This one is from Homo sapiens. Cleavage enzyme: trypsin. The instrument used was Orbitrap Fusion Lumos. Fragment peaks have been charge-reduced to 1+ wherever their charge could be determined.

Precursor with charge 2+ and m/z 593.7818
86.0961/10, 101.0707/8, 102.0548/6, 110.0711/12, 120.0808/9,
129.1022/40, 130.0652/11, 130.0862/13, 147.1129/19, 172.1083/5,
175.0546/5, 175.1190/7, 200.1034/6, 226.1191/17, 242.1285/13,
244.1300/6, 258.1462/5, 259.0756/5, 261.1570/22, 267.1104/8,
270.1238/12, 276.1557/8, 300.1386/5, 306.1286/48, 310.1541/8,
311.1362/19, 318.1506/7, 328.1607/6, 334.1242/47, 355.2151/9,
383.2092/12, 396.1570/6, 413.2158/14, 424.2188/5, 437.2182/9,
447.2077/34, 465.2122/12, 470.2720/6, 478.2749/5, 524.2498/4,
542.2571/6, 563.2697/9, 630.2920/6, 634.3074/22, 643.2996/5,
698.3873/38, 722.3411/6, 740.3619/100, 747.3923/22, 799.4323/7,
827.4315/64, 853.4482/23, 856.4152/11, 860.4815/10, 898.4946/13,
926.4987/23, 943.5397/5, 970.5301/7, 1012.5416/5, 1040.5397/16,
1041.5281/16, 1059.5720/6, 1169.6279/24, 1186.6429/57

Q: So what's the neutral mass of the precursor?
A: 1185.549 Da; that is (m/z − 1.00728) times 2.

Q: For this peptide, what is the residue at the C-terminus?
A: That is lysine (K).

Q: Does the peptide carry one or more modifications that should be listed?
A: Yes. Reportable: oxidation on M1.

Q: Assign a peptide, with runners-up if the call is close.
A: M(ox)WIPTEHEK, 0.98

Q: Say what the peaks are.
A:
740.3619 y6
306.1286 a2
334.1242 b2
129.1022 y1-H2O
447.2077 b3
853.4482 y7
147.1129 y1
413.2158 y3
130.0862 y1-NH3
465.2122 PTEH internal
110.0711 Imm-H
270.1238 b2-CH4SO
383.2092 b3-CH4SO
86.0961 Imm-L/I
276.1557 y2
722.3411 y6-H2O
542.2571 y4
102.0548 Imm-E
258.1462 y2-H2O
643.2996 y5
524.2498 y4-H2O

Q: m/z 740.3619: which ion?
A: m/z 740.3619 represents y6, namely the last 6 residues (PTEHEK), charge 1+.

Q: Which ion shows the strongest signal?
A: m/z: 740.3619 | Ion: y6 | Description: the last 6 residues (PTEHEK), charge 1+

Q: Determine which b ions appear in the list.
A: b2 and b3.